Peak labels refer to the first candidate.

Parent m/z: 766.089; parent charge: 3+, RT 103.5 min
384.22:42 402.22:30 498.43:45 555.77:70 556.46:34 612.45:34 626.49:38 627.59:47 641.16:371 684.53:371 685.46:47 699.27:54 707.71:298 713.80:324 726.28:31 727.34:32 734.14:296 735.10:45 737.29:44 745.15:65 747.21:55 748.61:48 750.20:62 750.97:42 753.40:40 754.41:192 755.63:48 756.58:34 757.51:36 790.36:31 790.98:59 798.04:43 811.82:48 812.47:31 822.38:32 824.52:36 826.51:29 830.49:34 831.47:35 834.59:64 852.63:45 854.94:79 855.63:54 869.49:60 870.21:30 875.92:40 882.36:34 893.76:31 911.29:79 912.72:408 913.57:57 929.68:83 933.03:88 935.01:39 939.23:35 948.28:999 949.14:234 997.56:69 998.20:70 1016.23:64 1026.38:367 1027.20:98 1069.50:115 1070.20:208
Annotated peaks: y6 754.41 | y11^2 641.16 | y13^2 734.14 | y16^2 912.72 | y18^2 997.56 | y19^2 1026.38 | y20^2 1069.50 | y20^3 713.80 | b5 402.22 | b10 929.68 | b8-H2O 699.27 | y12^2 or y19^3 684.53 | y20-H2O^3 or y20-NH3^3 707.71 | y17^2 or b19^2 948.28
Candidates, best first: {"SASGVADELVSGIDQLKPQIIR": "99%"}
Elemental formula: C99H170N28O34
Protein match: Villin-4 (KIW84_014048, A0A9D5GYM0)
Taxon: Pisum sativum
Neutral mass: 2295.245 Da

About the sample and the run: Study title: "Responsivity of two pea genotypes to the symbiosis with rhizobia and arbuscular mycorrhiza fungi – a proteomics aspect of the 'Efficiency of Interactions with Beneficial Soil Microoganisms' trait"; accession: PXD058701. Sample species: Lathyrus oleraceus. Conditions of this sample: strain: k-3358 (low responsive); material: root; treatment: non-inoculated control; time: 4 weeks growth; medium: non-sterile soil. The digesting enzyme was trypsin. Mass spectrometer LTQ Orbitrap, fragmentation CID. MS2 resolution: low (0.5 m/z tolerance).